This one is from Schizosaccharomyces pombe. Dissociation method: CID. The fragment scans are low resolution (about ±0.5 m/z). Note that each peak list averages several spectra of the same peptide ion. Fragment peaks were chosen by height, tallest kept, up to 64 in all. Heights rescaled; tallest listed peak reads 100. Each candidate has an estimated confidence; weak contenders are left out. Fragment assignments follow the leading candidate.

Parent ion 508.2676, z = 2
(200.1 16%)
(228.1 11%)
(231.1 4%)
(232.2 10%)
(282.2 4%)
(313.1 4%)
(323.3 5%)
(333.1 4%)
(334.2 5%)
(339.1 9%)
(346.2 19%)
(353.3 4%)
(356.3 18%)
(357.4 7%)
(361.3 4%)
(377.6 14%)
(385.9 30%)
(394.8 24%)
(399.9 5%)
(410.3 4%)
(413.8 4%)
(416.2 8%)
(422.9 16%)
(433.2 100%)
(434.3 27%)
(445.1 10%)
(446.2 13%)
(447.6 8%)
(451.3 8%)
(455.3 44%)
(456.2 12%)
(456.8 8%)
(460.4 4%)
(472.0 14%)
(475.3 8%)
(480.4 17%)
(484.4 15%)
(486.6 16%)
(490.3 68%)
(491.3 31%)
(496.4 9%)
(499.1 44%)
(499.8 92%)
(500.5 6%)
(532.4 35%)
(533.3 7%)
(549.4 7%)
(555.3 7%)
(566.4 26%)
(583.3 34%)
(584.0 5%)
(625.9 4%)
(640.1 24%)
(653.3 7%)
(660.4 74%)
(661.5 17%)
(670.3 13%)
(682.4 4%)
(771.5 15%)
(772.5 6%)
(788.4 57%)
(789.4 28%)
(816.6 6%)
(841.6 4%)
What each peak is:
mz,ion
232.2,y(2) +GR
346.2,y(3) +N
433.2,y(4) +S
532.4,y(5) +V
660.4,y(6) +Q
788.4,y(7) +Q
394.8,y(7)²⁺
451.3,y(8)²⁺ +L
228.1,b(2) +NL
356.3,b(3) +Q
484.4,b(4) +Q
583.3,b(5) +V
670.3,b(6) +S
841.6,b(8) +NG
416.2,y(4)-NH3
771.5,y(7)-NH3
339.1,b(3)-NH3
566.4,b(5)-NH3
653.3,b(6)-NH3
200.1,a(2)
499.1,p-H2O²⁺
434.3,y(4) 13C
533.3,y(5) 13C
661.5,y(6) 13C
772.5,y(7)-NH3 13C
789.4,y(7) 13C
First choice: NLQQVSNGR
Confidence in the match: confident
Chemical formula: C40H70N16O15; Matched intensity: 54%; Backbone bonds with an ion: 8 of 8; From protein: SAGA complex/NuA4 acetyltransferase complex subunit Tra1 (tra1, Q9HFE8); Organism: Schizosaccharomyces pombe; Order not fixed by the main ion series: none